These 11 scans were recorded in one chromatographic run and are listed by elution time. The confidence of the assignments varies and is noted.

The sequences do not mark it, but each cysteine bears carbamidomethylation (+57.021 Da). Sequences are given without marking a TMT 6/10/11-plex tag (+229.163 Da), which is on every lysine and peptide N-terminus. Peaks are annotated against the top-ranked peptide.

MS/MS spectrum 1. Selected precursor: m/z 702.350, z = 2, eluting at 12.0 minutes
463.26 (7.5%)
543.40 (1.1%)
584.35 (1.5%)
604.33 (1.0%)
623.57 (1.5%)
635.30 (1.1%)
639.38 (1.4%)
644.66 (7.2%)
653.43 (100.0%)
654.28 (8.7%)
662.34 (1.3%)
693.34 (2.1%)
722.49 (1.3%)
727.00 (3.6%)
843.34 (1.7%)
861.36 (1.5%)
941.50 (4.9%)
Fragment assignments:
- y2, 463.26
- b6, 941.50
- b3-H3PO4, 584.35
- b6-H3PO4, 843.34
- precursor-H3PO4²⁺, 653.43
- precursor-H2O²⁺, 693.34
Interpretation: RES(ph)SGDSK - moderate or RESS(ph)GDSK - very low
Positional isomers that this scan does not fully resolve.

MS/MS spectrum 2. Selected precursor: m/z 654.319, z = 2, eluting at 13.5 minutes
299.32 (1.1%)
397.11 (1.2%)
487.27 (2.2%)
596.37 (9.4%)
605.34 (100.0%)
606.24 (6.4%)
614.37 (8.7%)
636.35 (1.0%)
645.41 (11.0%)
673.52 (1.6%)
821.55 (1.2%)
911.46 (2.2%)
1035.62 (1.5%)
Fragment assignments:
- y5, 487.27
- y9, 911.46
- b1, 397.11
- b9-H3PO4, 1035.62
- precursor-H3PO4²⁺, 605.34
- precursor-H2O²⁺, 645.41
Interpretation: S(ph)HTGEAAAVR - high
Matched intensity: 80% | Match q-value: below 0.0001

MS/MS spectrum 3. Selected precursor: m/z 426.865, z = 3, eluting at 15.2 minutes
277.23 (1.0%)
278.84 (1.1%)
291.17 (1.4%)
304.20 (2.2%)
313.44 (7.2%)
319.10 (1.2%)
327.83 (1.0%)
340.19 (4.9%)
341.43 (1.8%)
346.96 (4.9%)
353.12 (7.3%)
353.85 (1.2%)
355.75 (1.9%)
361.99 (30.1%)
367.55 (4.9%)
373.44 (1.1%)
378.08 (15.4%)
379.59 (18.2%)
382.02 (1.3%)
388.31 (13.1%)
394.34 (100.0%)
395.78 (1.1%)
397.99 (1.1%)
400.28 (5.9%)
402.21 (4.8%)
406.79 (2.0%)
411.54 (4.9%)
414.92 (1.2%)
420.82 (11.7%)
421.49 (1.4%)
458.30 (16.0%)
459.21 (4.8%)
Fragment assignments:
- y4, 458.30
- b4-H3PO4²⁺, 361.99
- precursor-H3PO4³⁺, 394.34
- precursor-H2O³⁺, 420.82
- y4 M+1, 459.21
Interpretation: S(ph)RTS(ph)PVSR - low or SRT(ph)S(ph)PVSR - very low or S(ph)RT(ph)SPVSR - very low
Positional isomers that this scan does not fully resolve.

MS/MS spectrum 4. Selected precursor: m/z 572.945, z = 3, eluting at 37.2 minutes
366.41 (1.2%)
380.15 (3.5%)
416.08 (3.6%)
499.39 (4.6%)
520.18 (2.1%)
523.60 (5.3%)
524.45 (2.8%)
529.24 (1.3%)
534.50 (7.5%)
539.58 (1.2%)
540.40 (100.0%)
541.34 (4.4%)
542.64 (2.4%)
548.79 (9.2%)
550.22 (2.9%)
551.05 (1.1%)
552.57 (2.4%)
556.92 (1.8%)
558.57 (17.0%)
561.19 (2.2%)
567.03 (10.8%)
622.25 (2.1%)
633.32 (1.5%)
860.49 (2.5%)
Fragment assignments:
- y5, 520.18
- y6, 633.32
- y9, 860.49
- y10²⁺, 499.39
- y11²⁺, 548.79
- b8²⁺, 542.64
- b4-H3PO4, 622.25
- b5-H3PO4²⁺, 380.15
- b9-H3PO4²⁺, 550.22
- precursor-H3PO4³⁺, 540.40
- precursor-H2O³⁺, 567.03
Interpretation: S(ph)HSVHGGLLGAGCR - low or SHS(ph)VHGGLLGAGCR - very low
Positional isomers that this scan does not fully resolve.

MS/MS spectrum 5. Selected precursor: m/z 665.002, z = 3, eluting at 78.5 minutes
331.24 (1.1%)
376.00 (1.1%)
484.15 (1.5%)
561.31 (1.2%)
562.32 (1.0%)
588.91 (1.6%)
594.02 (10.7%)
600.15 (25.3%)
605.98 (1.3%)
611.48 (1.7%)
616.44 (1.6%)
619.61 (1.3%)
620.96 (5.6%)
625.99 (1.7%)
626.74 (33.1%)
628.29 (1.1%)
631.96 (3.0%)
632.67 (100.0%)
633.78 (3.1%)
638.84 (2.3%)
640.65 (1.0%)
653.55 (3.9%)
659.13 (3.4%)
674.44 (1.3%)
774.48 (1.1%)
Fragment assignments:
- y8²⁺, 626.74
- precursor-H3PO4³⁺, 632.67
- precursor-H2O³⁺, 659.13
Interpretation: TPLSNS(ph)RSS(ph)LNAK - very low or TPLSNS(ph)RS(ph)SLNAK - very low or TPLS(ph)NSRSS(ph)LNAK - very low or TPLS(ph)NSRS(ph)SLNAK - very low
Positional isomers that this scan does not fully resolve.

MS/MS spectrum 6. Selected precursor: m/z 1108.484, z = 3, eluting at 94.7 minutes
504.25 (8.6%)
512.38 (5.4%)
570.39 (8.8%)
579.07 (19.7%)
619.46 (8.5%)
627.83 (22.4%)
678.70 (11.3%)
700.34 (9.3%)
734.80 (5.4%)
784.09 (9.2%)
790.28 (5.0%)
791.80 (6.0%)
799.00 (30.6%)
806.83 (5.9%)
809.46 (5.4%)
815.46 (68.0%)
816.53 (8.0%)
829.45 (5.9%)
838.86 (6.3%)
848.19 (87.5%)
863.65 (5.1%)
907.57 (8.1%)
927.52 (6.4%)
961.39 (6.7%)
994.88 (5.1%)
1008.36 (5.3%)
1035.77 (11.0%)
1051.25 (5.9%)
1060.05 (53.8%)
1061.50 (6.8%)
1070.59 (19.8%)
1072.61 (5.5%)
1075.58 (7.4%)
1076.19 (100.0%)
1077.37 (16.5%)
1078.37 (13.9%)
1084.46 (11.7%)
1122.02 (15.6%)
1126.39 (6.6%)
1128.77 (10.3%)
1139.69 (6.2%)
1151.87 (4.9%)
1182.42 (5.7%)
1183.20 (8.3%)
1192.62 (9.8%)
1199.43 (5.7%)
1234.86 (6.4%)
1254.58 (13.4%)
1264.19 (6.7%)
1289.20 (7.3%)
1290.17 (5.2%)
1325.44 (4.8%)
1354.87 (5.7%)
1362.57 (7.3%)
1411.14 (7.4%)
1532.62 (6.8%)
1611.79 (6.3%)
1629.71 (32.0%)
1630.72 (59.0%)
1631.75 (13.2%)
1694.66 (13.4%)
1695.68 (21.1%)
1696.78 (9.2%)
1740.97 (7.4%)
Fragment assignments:
- y4, 504.25
- y5, 619.46
- y8, 961.39
- y13, 1532.62
- y14, 1629.71
- y14²⁺, 815.46
- y18²⁺, 1035.77
- b8²⁺, 570.39
- b9, 1254.58
- b9²⁺, 627.83
- b10, 1325.44
- b12²⁺, 784.09
- b13, 1694.66
- b13²⁺, 848.19
- b5-H3PO4, 700.34
- b6-H3PO4, 829.45
- b9-H3PO4²⁺, 579.07
- b11-H3PO4²⁺, 678.70
- b12-H3PO4²⁺, 734.80
- b13-H3PO4²⁺, 799.00
- b13-H2O²⁺, 838.86
- b18-H3PO4²⁺, 1075.58
- y19-NH3²⁺ or y19-H2O²⁺, 1084.46
- precursor-H3PO4³⁺, 1076.19
Interpretation: TS(ph)RGSEPDDAQLQPPEDDDVNEDTVER - low or TSRGS(ph)EPDDAQLQPPEDDDVNEDTVER - low or T(ph)SRGSEPDDAQLQPPEDDDVNEDTVER - very low
Positional isomers that this scan does not fully resolve.

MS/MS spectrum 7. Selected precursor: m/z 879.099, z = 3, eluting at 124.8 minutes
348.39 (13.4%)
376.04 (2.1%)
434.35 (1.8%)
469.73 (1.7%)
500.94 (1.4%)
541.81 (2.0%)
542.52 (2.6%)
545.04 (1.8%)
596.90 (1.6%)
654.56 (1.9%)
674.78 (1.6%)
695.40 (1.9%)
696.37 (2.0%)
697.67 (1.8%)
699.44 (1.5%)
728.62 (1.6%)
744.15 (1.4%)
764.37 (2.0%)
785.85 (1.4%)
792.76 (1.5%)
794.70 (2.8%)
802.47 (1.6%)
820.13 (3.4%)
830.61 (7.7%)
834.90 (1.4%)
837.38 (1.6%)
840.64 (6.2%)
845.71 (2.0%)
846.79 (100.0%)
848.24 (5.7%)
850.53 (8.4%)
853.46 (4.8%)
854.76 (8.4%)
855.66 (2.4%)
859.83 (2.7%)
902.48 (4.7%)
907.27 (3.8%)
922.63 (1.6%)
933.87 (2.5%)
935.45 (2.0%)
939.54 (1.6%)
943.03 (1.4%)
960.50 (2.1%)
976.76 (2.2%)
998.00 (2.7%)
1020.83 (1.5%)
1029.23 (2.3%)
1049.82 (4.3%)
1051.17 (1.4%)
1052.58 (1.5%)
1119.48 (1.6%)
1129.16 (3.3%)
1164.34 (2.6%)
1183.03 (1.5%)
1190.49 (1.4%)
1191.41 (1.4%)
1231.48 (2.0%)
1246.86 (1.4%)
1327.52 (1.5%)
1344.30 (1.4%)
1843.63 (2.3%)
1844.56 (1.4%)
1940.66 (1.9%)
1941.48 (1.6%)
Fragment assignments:
- y6²⁺, 348.39
- b6-H2O, 902.48
- b7-H3PO4, 935.45
- b13-H2O²⁺, 840.64
- precursor-H3PO4³⁺, 846.79
Interpretation: ALSHDS(ph)IFFPESGQDPARPVR - low or ALS(ph)HDSIFFPESGQDPARPVR - very low
Positional isomers that this scan does not fully resolve.

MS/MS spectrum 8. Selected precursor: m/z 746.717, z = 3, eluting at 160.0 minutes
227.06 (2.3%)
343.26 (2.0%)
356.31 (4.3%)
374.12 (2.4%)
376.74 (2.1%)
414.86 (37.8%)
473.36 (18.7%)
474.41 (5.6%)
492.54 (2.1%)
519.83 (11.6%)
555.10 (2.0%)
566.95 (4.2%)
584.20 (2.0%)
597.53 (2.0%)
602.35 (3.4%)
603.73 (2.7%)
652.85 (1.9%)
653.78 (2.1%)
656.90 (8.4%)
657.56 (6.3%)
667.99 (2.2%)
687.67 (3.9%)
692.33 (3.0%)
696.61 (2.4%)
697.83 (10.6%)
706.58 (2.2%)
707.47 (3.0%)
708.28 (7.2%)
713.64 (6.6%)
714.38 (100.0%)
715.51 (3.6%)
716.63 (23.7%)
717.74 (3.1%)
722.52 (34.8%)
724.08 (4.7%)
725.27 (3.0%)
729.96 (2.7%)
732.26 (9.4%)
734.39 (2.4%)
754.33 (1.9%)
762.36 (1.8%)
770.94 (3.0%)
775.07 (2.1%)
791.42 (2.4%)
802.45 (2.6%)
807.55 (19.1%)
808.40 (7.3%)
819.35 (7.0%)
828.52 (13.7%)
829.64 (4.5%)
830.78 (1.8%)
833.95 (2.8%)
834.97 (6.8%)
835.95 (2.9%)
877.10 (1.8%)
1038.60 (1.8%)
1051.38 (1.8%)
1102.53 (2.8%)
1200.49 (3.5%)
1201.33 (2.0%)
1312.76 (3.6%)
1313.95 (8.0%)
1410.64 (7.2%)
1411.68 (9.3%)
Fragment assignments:
- y2, 473.36
- y3, 602.35
- y5, 828.52
- y5²⁺, 414.86
- y7, 1038.60
- y7²⁺, 519.83
- y10²⁺, 716.63
- b5, 807.55
- b8, 1200.49
- b10, 1410.64
- y11-H3PO4²⁺, 732.26
- b8-H3PO4, 1102.53
- b10-H3PO4, 1312.76
- b10-H3PO4²⁺, 656.90
- precursor-H3PO4³⁺, 714.38
- y2 M+1, 474.41
- b5 M+1, 808.40
- y5 M+1, 829.64
- b8 M+1, 1201.33
Interpretation: SLFTEPS(ph)EPLPEEPK - high
Matched intensity: 60% | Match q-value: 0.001

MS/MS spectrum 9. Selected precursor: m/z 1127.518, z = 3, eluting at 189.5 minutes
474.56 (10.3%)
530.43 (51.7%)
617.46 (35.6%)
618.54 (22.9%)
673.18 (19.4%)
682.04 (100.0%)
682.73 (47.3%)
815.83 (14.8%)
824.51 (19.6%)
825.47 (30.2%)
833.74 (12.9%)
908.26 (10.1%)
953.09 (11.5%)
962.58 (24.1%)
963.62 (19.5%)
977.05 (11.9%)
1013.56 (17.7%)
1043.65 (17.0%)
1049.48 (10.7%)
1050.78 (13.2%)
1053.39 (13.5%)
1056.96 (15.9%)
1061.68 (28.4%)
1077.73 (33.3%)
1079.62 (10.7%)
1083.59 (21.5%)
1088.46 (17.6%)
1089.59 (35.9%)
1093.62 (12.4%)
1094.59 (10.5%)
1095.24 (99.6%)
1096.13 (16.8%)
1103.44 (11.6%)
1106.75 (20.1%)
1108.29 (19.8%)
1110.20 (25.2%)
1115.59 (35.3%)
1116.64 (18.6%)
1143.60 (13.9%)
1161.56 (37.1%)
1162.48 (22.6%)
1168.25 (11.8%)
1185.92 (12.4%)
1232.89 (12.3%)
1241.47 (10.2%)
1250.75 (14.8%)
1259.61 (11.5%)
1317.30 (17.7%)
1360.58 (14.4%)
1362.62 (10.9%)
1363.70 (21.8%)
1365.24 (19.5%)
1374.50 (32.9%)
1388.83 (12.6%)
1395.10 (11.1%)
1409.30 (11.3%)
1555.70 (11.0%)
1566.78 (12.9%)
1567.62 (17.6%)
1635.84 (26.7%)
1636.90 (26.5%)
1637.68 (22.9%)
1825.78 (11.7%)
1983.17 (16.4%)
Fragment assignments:
- y3, 530.43
- y4, 617.46
- y7, 962.58
- y11, 1362.62
- y11²⁺, 682.04
- y14²⁺, 824.51
- y15²⁺, 908.26
- y18²⁺, 1061.68
- b9, 1259.61
- b12, 1566.78
- y21-H3PO4²⁺, 1168.25
- b9-H2O, 1241.47
- b13-H3PO4, 1635.84
- y8 or b17-H2O²⁺, 1049.48
- b18-H3PO4²⁺ or y18-NH3²⁺, 1053.39
- precursor-H3PO4³⁺, 1095.24
- b13-H3PO4 M+1, 1636.90
Interpretation: GYSYFTGSS(ph)PPLS(ph)PSTPSESPTFSPGK - very low or GYS(ph)YFTGSSPPLS(ph)PSTPSESPTFSPGK - very low or GYSYFTGS(ph)SPPLS(ph)PSTPSESPTFSPGK - very low or GYSYFT(ph)GSSPPLS(ph)PSTPSESPTFSPGK - very low
Positional isomers that this scan does not fully resolve.

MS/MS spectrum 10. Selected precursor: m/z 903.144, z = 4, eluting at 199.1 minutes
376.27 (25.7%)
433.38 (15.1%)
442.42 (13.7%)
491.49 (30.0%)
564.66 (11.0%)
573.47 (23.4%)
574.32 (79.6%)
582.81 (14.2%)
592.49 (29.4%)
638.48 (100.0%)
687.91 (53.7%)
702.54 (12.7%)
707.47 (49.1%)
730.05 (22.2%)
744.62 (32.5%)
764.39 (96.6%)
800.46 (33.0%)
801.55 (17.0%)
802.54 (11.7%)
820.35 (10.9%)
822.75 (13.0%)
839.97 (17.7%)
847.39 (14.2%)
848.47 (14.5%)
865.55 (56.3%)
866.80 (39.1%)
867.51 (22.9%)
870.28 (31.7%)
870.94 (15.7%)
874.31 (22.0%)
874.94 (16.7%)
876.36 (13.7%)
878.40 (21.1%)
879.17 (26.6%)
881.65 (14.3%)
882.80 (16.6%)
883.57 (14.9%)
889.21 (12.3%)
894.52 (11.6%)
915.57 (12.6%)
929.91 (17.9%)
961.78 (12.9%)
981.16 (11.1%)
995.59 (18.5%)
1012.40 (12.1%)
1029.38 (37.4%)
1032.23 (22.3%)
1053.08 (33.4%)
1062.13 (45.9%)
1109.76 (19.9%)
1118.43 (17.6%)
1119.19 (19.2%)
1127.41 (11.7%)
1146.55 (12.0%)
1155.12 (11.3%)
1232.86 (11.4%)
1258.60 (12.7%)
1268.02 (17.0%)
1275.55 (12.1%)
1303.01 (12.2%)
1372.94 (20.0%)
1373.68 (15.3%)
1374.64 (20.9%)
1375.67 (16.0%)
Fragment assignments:
- y1, 376.27
- y2, 491.49
- y3, 592.49
- y4, 707.47
- y5, 764.39
- y6, 865.55
- y6²⁺, 433.38
- y9²⁺, 582.81
- y17²⁺, 1062.13
- y18²⁺, 1118.43
- y20²⁺, 1232.86
- b3, 574.32
- b5, 800.46
- b8, 1146.55
- b9, 1275.55
- b9²⁺, 638.48
- b10²⁺, 687.91
- b11²⁺, 744.62
- b22²⁺, 1372.94
- y6-NH3, 848.47
- b9-NH3, 1258.60
- b10 or b23-H3PO4²⁺, 1374.64
- b5 M+1, 801.55
Interpretation: MNVPETMNEVLDMS(ph)DDEGEDAITGDTDK - very high
Matched intensity: 52% | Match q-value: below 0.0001

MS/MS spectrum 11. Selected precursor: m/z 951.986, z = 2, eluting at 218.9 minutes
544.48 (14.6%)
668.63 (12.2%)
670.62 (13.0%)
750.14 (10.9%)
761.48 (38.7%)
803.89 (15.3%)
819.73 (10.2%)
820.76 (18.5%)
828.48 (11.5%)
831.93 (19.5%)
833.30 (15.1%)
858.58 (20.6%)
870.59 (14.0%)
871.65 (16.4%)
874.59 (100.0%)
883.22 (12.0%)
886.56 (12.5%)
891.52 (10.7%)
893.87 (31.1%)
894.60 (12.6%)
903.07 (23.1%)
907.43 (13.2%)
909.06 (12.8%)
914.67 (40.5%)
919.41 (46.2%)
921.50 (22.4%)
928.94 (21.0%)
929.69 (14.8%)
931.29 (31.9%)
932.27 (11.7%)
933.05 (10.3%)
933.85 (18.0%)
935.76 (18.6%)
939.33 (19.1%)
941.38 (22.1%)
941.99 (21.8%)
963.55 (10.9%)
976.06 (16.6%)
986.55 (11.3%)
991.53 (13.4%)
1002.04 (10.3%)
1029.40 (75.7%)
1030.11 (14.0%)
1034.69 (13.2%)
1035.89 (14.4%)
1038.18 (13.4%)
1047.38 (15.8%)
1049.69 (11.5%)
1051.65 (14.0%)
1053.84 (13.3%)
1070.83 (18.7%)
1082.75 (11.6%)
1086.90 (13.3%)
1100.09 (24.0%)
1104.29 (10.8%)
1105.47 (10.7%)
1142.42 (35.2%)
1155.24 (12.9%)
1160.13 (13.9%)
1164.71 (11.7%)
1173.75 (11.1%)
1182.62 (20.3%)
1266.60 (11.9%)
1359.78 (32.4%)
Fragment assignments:
- y10, 1029.40
- y11, 1142.42
- b5, 761.48
- b6, 874.59
- b9, 1173.75
- b11, 1359.78
- precursor-H3PO4²⁺, 903.07
Interpretation: VLTAFLPDSSVSGTS(ph)L - low or VLTAFLPDSSVSGT(ph)SL - very low or VLTAFLPDSSVS(ph)GTSL - very low
Positional isomers that this scan does not fully resolve.

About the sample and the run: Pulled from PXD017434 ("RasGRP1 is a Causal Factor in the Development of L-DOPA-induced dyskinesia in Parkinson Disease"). Sample from Mus musculus. The sample: material: striatum; treatment: L-DOPA; extract: phosphopeptide enrichment (Fe-NTA). Proteolytic enzyme: trypsin. Mass spectrometer: Orbitrap Fusion. Fragmentation method: CID. Expect fragment mass errors of up to 0.5 m/z.